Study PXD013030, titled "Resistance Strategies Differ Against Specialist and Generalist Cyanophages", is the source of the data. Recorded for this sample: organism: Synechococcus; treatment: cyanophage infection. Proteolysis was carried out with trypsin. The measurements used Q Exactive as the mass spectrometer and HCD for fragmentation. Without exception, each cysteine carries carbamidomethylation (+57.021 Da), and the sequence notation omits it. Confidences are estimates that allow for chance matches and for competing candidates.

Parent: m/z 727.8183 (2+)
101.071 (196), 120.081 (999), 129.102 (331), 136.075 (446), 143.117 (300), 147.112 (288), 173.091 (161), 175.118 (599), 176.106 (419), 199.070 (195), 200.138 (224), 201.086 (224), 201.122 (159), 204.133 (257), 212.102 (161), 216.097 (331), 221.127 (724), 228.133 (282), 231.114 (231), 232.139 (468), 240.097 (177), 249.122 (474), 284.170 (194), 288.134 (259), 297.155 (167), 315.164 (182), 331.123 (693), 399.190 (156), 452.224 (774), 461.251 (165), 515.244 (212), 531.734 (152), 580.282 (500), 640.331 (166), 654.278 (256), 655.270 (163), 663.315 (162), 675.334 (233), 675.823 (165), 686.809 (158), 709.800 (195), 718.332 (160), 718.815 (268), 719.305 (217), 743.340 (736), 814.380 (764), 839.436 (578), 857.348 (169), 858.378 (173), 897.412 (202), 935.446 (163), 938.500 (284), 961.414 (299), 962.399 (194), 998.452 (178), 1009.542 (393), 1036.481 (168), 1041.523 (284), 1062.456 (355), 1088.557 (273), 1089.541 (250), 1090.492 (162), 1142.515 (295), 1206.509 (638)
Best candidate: FTGSTM[Oxidation]AYQGYGR
Est. probability: 99%
Not ruled out: n/a
Modified residues: oxidation on M6
Error: -5.2 ppm
Intensity explained: 51%
Backbone bonds with an ion: 10 of 12
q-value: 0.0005
Neutral mass: 1453.622 Da
Stretches of unproven order: G3-S4, G10-Y11
Fragment ions: 101.071 (immonium Q); 120.081 (immonium F); 136.075 (immonium Y); 175.118 (y1); 221.127 (a2); 231.114 (b2-H2O); 232.139 (y2); 249.122 (b2); 288.134 (b3-H2O); 452.224 (y4); 531.734 (y9++); 580.282 (y5); 654.278 (y12++); 718.815 (precursor-H2O++); 719.305 (precursor-NH3++); 743.340 (y6); 814.380 (y7); 857.348 (b8-H2O); 897.412 (y8-CH4SO); 961.414 (y8); 1062.456 (y9); 1142.515 (y11-CH4SO); 1206.509 (y11)